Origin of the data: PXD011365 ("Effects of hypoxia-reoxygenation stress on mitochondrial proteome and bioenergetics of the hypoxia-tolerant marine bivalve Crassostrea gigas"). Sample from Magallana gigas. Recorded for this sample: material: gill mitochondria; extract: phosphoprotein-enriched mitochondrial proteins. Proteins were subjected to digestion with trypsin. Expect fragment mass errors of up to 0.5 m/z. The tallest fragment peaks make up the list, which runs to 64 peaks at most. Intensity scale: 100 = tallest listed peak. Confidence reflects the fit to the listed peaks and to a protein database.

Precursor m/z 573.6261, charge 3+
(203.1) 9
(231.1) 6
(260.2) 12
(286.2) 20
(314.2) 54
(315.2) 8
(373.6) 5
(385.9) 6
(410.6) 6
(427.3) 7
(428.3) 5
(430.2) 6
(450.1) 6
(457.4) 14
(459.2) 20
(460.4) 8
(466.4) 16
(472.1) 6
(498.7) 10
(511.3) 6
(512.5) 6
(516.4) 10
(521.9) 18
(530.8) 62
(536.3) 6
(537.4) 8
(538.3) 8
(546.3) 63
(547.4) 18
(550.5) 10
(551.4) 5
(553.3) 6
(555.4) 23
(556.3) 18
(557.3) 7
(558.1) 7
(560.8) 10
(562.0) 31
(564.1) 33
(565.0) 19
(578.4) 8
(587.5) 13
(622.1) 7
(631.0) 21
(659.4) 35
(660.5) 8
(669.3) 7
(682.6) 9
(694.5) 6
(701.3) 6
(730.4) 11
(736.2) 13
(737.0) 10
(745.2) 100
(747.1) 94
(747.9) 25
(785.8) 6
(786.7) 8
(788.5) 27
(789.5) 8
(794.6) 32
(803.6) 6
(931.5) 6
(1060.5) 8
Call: MVTREEGQELSAQLK, 0.90
Formula: C71H123N21O26S
Mass error: -6.1 ppm
Bond coverage: 8 of 14
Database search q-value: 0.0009
Precursor neutral mass: 1717.856 Da
Order not fixed by the main ion series: R4-Q8, A12-Q13, L14-K15
Fragment assignments: 203.1 = a2, 231.1 = b2, 260.2 = y2, 314.2 = b3-H2O, 385.9 = y7-H2O^2, 457.4 = b8-H2O^2 or y12-H2O^3, 459.2 = y4, 460.4 = y4+i, 466.4 = b8^2, 521.9 = b9-H2O^2, 530.8 = b9^2, 546.3 = y5, 547.4 = y5+i, 578.4 = b10-H2O^2, 587.5 = b10^2, 631.0 = b11^2, 659.4 = y6, 660.5 = y6+i, 694.5 = y12^2, 730.4 = b13^2, 745.2 = y13^2, 788.5 = y7, 789.5 = y7+i, 794.6 = y14^2, 931.5 = b8, 1060.5 = b9